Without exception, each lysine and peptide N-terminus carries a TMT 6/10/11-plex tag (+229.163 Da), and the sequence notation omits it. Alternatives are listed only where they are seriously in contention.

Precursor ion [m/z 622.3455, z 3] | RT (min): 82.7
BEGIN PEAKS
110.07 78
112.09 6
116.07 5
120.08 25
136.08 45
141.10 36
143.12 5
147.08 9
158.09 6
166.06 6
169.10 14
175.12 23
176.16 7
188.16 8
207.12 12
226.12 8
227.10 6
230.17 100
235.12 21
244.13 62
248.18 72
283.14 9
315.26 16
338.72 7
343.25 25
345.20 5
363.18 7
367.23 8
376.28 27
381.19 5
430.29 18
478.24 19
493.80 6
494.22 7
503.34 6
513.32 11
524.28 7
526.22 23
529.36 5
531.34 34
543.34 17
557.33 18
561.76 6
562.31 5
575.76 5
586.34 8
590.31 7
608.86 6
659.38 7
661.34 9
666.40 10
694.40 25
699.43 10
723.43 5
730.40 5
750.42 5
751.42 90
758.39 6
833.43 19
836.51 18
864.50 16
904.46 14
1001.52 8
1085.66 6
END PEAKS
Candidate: ISTYGLPAGGIQPHPQ
ID confidence: very strong, 99%
Modified residues: only the fixed ones
Elemental formula: C82[13C]4H134N21[15N]O24
Explained intensity: 67%
Cleavages seen: 12 of 15
Taxon: Homo sapiens
Neutral mass: 1864.015 Da
Peptide ends: one end was not made by the enzyme
Annotation: {"230.17": "whole tag", "751.42": "b5", "110.07": "H immonium", "244.13": "y2", "136.08": "Y immonium", "141.10": "internal PA-CO", "531.34": "b3", "343.25": "b1", "694.40": "b4", "235.12": "internal PH", "478.24": "y4", "833.43": "y8", "836.51": "a6", "430.29": "b2", "864.50": "b6", "315.26": "a1", "904.46": "y9", "169.10": "internal PA", "207.12": "internal PH-CO", "513.32": "b3-H2O", "666.40": "a4", "283.14": "internal PAGG", "147.08": "y1", "226.12": "y2-H2O", "1001.52": "y10", "524.28": "internal PAGGIQ", "363.18": "y3-H2O", "503.34": "a3", "227.10": "y2-NH3", "381.19": "y3", "723.43": "a5"}

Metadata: The sample originates from Homo sapiens. Recorded for this sample: strain: HUDEP2; material: cells; mixed conditions: wild type and HBB knockout. The proteins underwent trypsin digestion. The peptide ions were fragmented by HCD; the mass spectrometer was LTQ Orbitrap.